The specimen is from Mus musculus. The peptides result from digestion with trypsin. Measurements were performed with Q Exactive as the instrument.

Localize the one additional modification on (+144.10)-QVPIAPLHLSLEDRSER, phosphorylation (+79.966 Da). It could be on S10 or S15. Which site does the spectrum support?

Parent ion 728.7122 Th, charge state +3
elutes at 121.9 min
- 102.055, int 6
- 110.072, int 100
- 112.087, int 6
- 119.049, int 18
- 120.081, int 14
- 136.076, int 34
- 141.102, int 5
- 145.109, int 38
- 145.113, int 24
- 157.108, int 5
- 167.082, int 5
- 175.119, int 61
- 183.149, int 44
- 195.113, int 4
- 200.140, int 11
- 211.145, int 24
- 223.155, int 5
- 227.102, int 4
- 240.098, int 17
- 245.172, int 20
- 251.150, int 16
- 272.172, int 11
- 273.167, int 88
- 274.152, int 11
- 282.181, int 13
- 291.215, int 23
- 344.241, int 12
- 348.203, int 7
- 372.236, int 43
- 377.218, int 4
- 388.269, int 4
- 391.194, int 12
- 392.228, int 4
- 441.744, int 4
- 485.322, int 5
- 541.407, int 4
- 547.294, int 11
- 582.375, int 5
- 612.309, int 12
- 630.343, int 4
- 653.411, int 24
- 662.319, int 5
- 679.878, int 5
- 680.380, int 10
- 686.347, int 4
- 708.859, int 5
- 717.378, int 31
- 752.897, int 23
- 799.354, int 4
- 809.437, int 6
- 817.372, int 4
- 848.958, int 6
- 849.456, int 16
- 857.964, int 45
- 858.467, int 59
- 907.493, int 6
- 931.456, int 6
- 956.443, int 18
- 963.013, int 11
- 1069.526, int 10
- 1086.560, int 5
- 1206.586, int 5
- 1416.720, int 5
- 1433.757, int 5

site: S10 | peptide: (+144.10)-QVPIAPLHLS(+79.97)LEDRSER. The modification must be on S10, not on S15, to fit y4++ at 274.152, y3+ at 391.194 and y4+ at 547.294.

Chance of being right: 0.99
Matched peaks: 102.055 = immonium E | 110.072 = immonium H | 112.087 = immonium R-NH3 | 145.109 = intact tag | 157.108 = y1-H2O+ | 175.119 = y1+ | 183.149 = PI-CO internal | 211.145 = PI internal | 223.155 = LH-CO internal | 245.172 = a1+ | 251.150 = LH internal | 273.167 = b1+ | 274.152 = y4++ | 282.181 = PIA internal | 344.241 = a2+ | 348.203 = PLH internal | 372.236 = b2+ | 391.194 = y3+ | 547.294 = y4+ | 582.375 = b4+ | 612.309 = y10-H3PO4++ | 653.411 = b5+ | 662.319 = y5+ | 717.378 = y12-H3PO4++ | 752.897 = b12-H2O++ | 809.437 = y14-H3PO4++ | 857.964 = y15-H3PO4++ | 858.467 = y15-H3PO4++ M+1 | 907.493 = y16-H3PO4++ | 1086.560 = y9-H3PO4+ | 1433.757 = y12-H3PO4+